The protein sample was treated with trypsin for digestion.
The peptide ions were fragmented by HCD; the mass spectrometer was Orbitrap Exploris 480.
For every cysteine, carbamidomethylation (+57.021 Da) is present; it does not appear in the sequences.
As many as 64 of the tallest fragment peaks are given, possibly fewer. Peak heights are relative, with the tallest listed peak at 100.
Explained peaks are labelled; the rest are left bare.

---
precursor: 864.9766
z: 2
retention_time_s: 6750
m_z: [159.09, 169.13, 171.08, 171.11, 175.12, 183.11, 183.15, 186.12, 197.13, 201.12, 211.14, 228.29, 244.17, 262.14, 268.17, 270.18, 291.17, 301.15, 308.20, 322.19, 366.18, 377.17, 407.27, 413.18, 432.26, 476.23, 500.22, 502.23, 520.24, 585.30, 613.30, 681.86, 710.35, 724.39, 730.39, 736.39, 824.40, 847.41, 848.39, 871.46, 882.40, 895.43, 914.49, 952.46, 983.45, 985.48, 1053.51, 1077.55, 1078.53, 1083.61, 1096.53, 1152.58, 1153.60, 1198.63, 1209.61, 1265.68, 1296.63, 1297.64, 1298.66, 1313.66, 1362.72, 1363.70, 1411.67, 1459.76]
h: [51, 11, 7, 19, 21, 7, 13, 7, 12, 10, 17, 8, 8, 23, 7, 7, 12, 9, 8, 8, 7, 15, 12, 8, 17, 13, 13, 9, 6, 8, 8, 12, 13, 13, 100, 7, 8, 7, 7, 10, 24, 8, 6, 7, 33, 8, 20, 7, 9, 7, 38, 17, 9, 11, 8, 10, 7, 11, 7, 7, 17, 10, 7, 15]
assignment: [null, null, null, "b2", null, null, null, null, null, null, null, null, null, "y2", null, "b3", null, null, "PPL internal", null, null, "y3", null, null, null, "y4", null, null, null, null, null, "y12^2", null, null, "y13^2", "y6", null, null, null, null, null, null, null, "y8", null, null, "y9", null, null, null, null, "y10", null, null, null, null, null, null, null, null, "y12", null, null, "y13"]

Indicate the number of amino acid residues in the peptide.
16 amino acid residues.

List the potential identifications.
* GLVPPLVTTDFIVDDK (confidence 0.99)

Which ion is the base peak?
Assignment for m/z 730.39: y13^2, i.e. the last 13 residues (PPLVTTDFIVDDK), charge 2+.